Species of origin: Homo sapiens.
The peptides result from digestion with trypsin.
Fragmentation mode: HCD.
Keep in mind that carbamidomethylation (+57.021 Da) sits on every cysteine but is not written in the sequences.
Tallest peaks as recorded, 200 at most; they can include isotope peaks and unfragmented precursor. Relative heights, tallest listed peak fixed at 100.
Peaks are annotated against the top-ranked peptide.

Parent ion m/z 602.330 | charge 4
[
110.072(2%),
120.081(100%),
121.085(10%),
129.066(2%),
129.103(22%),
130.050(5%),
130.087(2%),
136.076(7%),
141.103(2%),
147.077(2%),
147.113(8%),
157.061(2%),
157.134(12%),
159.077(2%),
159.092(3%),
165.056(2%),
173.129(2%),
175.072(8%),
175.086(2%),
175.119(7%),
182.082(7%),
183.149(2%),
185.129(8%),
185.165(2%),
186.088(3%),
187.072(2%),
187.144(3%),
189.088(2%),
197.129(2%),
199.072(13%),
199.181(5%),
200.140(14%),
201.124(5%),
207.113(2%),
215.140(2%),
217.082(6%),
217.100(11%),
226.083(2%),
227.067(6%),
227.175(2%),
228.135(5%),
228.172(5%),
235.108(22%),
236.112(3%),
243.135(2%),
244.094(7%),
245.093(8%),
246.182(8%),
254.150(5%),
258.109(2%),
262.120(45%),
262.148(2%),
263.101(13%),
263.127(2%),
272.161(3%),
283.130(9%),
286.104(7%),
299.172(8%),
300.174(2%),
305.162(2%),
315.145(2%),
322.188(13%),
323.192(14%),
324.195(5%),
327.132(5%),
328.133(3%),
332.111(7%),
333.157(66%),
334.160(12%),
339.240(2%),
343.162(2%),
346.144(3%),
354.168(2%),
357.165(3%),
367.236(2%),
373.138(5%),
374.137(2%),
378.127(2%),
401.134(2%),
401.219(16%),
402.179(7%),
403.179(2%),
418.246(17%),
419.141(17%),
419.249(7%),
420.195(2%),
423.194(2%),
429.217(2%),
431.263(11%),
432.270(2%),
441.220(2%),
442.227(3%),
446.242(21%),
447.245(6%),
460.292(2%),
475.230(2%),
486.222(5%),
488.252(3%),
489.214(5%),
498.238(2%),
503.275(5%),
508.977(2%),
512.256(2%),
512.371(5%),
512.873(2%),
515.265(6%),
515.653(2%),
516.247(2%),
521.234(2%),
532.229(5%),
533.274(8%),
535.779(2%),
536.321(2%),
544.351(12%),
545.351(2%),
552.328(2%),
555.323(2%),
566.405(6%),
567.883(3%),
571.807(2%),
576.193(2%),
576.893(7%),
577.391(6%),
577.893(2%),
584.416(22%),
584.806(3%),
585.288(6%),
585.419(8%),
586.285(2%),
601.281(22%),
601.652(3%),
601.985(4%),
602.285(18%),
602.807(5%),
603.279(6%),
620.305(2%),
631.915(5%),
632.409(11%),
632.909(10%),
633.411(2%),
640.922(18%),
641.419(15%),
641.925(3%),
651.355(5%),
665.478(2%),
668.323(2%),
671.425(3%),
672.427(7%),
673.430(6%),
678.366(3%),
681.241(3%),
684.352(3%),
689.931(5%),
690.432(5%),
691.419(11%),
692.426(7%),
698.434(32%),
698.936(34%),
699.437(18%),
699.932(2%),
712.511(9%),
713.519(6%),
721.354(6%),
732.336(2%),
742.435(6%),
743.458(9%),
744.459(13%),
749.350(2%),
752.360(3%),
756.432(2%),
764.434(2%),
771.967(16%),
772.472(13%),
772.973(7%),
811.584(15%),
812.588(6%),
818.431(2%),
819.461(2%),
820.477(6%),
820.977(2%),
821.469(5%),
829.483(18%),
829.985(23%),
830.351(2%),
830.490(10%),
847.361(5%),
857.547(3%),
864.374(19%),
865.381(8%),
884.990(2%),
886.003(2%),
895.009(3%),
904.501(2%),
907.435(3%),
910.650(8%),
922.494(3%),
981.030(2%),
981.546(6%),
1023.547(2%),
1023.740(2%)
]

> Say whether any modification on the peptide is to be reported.
No, there is none to report.

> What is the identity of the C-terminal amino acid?
Lysine, K.

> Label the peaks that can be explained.
  147.113 y1 +K
  246.182 y2 +V
  584.416 y5 +PIK
  712.511 y6 +K
  811.584 y7 +V
  910.650 y8 +V
  1023.740 y9 +L
  512.371 y9++
  576.893 y10++ +E
  640.922 y11++ +Q
  698.434 y12++ +D
  771.967 y13++ +F
  829.483 y14++ +D
  981.030 y17++ +SSE
  262.120 b2 +FN
  333.157 b3 +A
  446.242 b4 +I
  533.274 b5 +S
  620.305 b6 +S
  749.350 b7 +E
  864.374 b8 +D
  129.103 y1-H2O
  130.087 y1-NH3
  228.172 y2-H2O
  567.883 y10-H2O++
  631.915 y11-H2O++
  632.409 y11-NH3++
  820.477 y14-H2O++
  245.093 b2-NH3
  315.145 b3-H2O
  429.217 b4-NH3
  515.265 b5-H2O
  516.247 b5-NH3
  305.162 a3
  418.246 a4
  721.354 a7
  147.077 SS-CO internal
  157.061 SS-H2O internal
  157.134 AI-CO internal
  173.129 IS-CO internal
  175.072 SS internal
  185.129 AI internal
  186.088 NA internal
  189.088 SE-CO internal
  199.072 SE-H2O internal
  201.124 IS internal
  215.140 EL-CO internal
  217.082 SE internal
  243.135 EL internal
  244.094 DQ internal
  254.150 AIS-H2O internal
  258.109 QE internal
  272.161 AIS internal
  299.172 NAI internal
  332.111 SED internal
  339.240 KPI internal
  373.138 DQE internal
  419.141 SSED internal
  486.222 DQEL internal
  120.081 imm F
  121.085 imm F isotope
  300.174 NAI internal isotope
  334.160 b3 isotope
  374.137 DQE internal isotope
  419.249 a4 isotope
  447.245 b4 isotope
  512.873 y9++ isotope
  577.391 y10++ isotope
  577.893 y10++ 2nd isotope
  585.419 y5 isotope
  632.909 y11-NH3++ isotope
  633.411 y11-NH3++ 2nd isotope
  641.419 y11++ isotope
  641.925 y11++ 2nd isotope
  698.936 y12++ isotope
  699.437 y12++ 2nd isotope
  699.932 y12++ 3rd isotope
  713.519 y6 isotope
  772.472 y13++ isotope
  772.973 y13++ 2nd isotope
  812.588 y7 isotope
  820.977 y14-H2O++ isotope
  829.985 y14++ isotope
  830.490 y14++ 2nd isotope
  865.381 b8 isotope

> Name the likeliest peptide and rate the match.
FNAISSEDFDQELVVKPIKVK
How sure: secure, 99%

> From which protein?
Tectonin beta-propeller repeat-containing protein 2 (TECPR2, O15040), residues 444 to 464.

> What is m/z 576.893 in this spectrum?
m/z 576.893 = y10++; the last 10 residues (ELVVKPIKVK), charge 2+.